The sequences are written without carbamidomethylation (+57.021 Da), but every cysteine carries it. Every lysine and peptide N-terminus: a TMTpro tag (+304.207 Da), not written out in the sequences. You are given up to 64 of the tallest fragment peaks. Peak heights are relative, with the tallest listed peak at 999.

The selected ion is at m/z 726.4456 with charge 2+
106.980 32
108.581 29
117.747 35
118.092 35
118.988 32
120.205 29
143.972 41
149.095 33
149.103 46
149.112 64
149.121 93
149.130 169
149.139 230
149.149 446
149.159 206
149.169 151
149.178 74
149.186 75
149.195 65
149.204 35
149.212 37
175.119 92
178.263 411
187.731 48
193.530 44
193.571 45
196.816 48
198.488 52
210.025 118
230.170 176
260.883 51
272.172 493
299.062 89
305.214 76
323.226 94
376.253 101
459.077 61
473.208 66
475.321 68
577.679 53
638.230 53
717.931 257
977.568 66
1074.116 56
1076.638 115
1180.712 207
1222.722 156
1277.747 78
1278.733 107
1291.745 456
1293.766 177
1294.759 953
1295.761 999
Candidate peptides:
* AVSGKEPR | 90%
Chemical formula: C51[13C]14H112N14[15N]4O18 | Theoretical neutral mass: 1450.8753 Da | Error: +0.9 ppm | Intensity explained: 19% | Source protein: 26S proteasome non-ATPase regulatory subunit 3 (Psmd3, P14685) | Protein positions: 81-88 | Protein's organism: Mus musculus | Observed mass: 1450.877 Da
Peak identities:
106.980 32 none
108.581 29 none
117.747 35 none
118.092 35 none
118.988 32 none
120.205 29 none
143.972 41 none
149.095 33 none
149.103 46 none
149.112 64 none
149.121 93 none
149.130 169 none
149.139 230 none
149.149 446 none
149.159 206 none
149.169 151 none
149.178 74 none
149.186 75 none
149.195 65 none
149.204 35 none
149.212 37 none
175.119 92 y1+
178.263 411 none
187.731 48 none
193.530 44 none
193.571 45 none
196.816 48 none
198.488 52 none
210.025 118 none
230.170 176 none
260.883 51 none
272.172 493 y2+
299.062 89 none
305.214 76 whole tag
323.226 94 none
376.253 101 b1+
459.077 61 none
473.208 66 none
475.321 68 b2+
577.679 53 none
638.230 53 none
717.931 257 p-NH3++
977.568 66 y6+
1074.116 56 none
1076.638 115 y7+
1180.712 207 b6+
1222.722 156 none
1277.747 78 none
1278.733 107 none
1291.745 456 none
1293.766 177 none
1294.759 953 none
1295.761 999 none

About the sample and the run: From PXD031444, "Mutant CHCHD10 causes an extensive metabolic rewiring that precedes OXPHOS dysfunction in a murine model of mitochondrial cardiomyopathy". The analysed material came from Mus musculus. Heart tissue was minced, homogenized and lysed in 9 M urea, 50 mM Tris pH 8 with phosphatase and protease inhibitors. LC-MS/MS was run on an Orbitrap Fusion Lumos. Conditions of this sample: material: heart. Digested with trypsin. How were the spectra acquired? On Orbitrap Fusion Lumos, using HCD.